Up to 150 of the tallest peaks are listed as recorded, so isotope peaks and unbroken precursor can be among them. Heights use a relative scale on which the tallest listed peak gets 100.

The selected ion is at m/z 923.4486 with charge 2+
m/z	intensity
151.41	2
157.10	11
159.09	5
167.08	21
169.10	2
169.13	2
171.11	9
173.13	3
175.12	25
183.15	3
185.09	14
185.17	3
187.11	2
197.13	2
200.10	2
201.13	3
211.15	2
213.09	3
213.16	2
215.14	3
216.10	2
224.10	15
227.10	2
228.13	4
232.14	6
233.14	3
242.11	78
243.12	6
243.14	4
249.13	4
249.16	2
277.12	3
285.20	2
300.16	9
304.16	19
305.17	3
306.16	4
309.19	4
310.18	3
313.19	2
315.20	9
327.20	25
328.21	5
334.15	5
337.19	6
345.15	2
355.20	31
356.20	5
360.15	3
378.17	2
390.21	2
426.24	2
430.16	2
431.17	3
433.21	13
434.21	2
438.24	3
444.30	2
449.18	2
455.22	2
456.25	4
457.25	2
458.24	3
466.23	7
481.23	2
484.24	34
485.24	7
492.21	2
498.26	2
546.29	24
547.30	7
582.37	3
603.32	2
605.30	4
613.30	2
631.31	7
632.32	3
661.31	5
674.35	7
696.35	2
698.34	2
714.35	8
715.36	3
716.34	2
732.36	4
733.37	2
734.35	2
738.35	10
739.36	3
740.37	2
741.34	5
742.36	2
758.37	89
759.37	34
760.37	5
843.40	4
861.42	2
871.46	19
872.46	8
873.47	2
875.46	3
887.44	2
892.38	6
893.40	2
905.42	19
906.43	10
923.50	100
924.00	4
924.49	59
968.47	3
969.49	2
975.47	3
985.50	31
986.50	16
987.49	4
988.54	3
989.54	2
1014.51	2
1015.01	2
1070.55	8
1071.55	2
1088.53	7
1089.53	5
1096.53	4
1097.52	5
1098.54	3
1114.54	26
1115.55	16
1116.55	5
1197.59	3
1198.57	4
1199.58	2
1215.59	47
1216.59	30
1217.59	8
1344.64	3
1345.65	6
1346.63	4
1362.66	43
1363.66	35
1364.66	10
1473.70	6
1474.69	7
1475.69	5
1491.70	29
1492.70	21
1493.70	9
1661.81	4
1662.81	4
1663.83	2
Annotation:
157.10: a2
167.08: b2-18
171.11: GL internal
175.12: y1
183.15: LP-28 internal
185.09: b2
211.15: LP internal
213.09: PD internal
224.10: b3-18
228.13: NL internal
242.11: b3
243.12: b3+i
249.13: FT internal
277.12: EF internal
300.16: GLE internal
304.16: y2
305.17: y2+i
327.20: a4
328.21: a4+i
337.19: b4-18
355.20: b4
356.20: b4+i
378.17: EFT internal
433.21: y3
434.21: y3+i
456.25: a5
466.23: b5-18
484.24: b5
485.24: b5+i
546.29: y4
547.30: y4+i
603.32: a6
613.30: b6-18
631.31: b6
632.32: b6+i
714.35: b7-18
732.36: b7
741.34: y6-17
758.37: y6
759.37: y6+i
760.37: y6+2i
871.46: y7
872.46: y7+i
873.47: y7+2i
968.47: y8-17
985.50: y8
986.50: y8+i
987.49: y8+2i
1088.53: b10
1096.53: y9-18
1097.52: y9-17
1114.54: y9
1115.55: y9+i
1116.55: y9+2i
1198.57: y10-17
1199.58: y10-17+i
1215.59: y10
1216.59: y10+i
1217.59: y10+2i
1344.64: y11-18
1362.66: y11
1363.66: y11+i
1364.66: y11+2i
1491.70: y12
1492.70: y12+i
1493.70: y12+2i
1661.81: y14
1662.81: y14+i
Sequence: [+42.0106]-AAGLEFTENLPDIEER
Confidence: 0.80
Lower-ranked matches: n/a

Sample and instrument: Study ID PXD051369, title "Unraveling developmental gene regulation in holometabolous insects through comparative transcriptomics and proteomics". Species: Bombyx mori. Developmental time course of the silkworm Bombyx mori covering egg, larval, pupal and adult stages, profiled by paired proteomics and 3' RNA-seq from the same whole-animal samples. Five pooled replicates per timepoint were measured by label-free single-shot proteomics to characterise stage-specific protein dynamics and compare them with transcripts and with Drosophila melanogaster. The protease used was trypsin. These are HCD spectra acquired on Orbitrap Exploris 480.